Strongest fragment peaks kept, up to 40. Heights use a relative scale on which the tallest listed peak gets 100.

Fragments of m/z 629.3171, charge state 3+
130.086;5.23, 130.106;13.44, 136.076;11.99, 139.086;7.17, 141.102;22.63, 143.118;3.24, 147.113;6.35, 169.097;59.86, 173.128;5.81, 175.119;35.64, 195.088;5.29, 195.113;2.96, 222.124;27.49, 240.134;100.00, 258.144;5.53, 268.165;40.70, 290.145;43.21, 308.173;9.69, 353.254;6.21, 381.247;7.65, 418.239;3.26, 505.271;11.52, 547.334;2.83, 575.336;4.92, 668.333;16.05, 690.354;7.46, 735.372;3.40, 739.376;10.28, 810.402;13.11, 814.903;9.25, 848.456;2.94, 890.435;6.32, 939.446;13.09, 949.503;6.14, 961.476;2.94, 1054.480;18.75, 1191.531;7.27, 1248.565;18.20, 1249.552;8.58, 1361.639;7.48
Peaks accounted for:
y1 +R 175.12
y2 +N[Deamidated] 290.15
y3 +K 418.24
y4 +S 505.27
y5 +Y 668.33
y6 +A 739.38
y7 +A 810.40
y8 +E 939.45
y9 +D 1054.48
y10 +H 1191.53
y11 +G 1248.57
y12 +L 1361.64
y15²⁺ +PAV 814.90
b2 +EK 258.14
b2-H2O 240.13
b3-H2O²⁺ 169.10
GH internal 195.09
PAV internal 268.17
PAVL internal 381.25
imm Y 136.08
Match: EKPAVLGHDEAAYSKN[Deamidated]R
Assignment confidence: 99%
Modifications: deamidation on N16; Calculated mass: 1884.9330 Da; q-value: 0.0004; Protein match: Peptidoglycan-associated lipoprotein (pal, P0A913); Protein's organism: Escherichia coli; Observed mass: 1884.929 Da

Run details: The specimen is from Escherichia coli. Recorded for this sample: run type: fraction series; material: cells; pool: peptides of all growth temperatures (37°C and 42°C); extract: high pH reversed-phase peptide fraction. Enzyme: trypsin. MS used: Q Exactive.